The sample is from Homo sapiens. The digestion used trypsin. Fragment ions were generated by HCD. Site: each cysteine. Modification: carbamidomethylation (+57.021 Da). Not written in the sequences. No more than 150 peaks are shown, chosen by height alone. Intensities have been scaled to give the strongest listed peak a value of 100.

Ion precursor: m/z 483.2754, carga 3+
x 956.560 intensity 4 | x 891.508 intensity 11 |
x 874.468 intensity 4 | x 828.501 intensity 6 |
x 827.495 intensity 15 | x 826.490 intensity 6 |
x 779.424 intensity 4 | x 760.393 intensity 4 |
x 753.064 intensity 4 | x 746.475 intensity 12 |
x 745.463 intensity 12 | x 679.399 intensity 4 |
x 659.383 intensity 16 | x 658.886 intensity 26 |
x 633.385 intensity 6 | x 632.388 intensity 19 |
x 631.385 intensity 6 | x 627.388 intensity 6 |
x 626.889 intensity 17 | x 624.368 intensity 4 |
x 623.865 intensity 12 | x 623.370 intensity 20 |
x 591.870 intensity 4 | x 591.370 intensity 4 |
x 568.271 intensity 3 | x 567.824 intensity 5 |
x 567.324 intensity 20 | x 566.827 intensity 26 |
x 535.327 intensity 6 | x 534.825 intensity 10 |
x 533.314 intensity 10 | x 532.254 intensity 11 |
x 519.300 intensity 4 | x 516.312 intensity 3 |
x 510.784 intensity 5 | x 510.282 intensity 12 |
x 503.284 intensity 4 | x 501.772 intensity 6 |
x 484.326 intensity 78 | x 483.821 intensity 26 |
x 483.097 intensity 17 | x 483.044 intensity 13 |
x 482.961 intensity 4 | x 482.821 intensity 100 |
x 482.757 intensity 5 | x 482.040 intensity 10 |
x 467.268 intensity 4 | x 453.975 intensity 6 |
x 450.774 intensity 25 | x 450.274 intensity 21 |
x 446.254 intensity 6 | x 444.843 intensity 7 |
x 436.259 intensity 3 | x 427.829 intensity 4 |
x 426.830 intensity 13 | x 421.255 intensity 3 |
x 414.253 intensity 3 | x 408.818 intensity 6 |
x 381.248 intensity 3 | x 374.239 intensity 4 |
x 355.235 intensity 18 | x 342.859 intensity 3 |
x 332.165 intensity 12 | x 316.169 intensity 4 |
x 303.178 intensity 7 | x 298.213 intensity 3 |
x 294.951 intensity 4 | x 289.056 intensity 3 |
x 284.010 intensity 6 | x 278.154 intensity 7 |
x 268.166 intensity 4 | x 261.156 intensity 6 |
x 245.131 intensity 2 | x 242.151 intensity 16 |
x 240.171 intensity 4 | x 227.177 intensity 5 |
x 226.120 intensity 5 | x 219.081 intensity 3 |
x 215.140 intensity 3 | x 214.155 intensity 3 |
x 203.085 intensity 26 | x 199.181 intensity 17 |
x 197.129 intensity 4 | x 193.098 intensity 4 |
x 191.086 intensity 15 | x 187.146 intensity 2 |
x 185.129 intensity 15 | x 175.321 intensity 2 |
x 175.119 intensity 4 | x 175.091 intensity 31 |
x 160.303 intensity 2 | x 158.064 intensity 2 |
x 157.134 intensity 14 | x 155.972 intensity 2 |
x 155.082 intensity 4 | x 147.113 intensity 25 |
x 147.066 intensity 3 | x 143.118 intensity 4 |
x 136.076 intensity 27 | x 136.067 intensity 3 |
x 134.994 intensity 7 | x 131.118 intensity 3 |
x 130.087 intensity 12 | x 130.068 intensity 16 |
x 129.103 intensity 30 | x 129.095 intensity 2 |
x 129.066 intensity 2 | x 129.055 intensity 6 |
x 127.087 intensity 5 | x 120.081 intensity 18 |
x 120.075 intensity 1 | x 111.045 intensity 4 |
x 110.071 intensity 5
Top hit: MAILQIM[Oxidation]KELNK 0.99
Mods: oxidation on M7 | Formula: C63H114N16O18S2 | Calculated monoisotopic mass: 1446.7938 Da | Precursor error: +7.3 ppm | Explained intensity: 33% | Backbone bonds with an ion: 10 of 11 | Protein: Transcription intermediary factor 1-beta (TRIM28, Q13263) | Protein positions: 297-308
Marked peaks: y1-H2O at 129.103; y1-NH3 at 130.087; y1 at 147.113; a2 at 175.091; b2 at 203.085; y2 at 261.156; int AIL at 298.213; b3 at 316.169; int ILQ at 355.235; y3 at 374.239; y7-CH4SO²⁺ at 414.253; y7²⁺ at 446.254; y8-NH3²⁺ at 501.772; y4 at 503.284; y8²⁺ at 510.282; y8²⁺ isotope at 510.784; y9-CH4SO²⁺ at 534.825; y9-CH4SO²⁺ isotope at 535.327; y9²⁺ at 566.827; y9²⁺ isotope at 567.324; y9²⁺ 2nd isotope at 567.824; y10-CH4SO²⁺ at 591.370; y10-CH4SO²⁺ isotope at 591.870; y10²⁺ at 623.370; y11-CH4SO²⁺ at 626.889; y11-CH4SO²⁺ isotope at 627.388; y5 at 631.385; y11²⁺ at 658.886; y11²⁺ isotope at 659.383; y6-H2O at 760.393; y7-NH3 at 874.468; y7 at 891.508